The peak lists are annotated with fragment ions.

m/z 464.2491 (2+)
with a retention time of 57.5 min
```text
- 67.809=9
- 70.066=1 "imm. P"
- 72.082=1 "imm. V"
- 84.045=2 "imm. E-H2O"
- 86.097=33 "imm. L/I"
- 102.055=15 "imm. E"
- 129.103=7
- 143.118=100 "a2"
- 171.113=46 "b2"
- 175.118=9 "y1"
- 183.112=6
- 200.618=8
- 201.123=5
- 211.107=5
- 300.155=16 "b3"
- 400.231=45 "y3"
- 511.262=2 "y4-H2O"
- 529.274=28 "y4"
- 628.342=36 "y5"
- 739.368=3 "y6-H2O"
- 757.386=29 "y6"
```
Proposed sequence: GLEVEPQR - very strong, 99%
Formula: C39H66N12O14
Matched intensity: 90%
Backbone bonds with an ion: 5 of 7
Source protein: Glycosyl transferase (PP_1786, Q88LZ0)
Residues: 176-183
Organism: Pseudomonas putida
Neutral mass: 926.484 Da

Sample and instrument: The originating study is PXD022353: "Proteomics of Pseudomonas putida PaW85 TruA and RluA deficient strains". Sampled organism(s): Pseudomonas putida KT2440. Proteins were proteolysed with trypsin. Acquisition instrument: LTQ Orbitrap XL.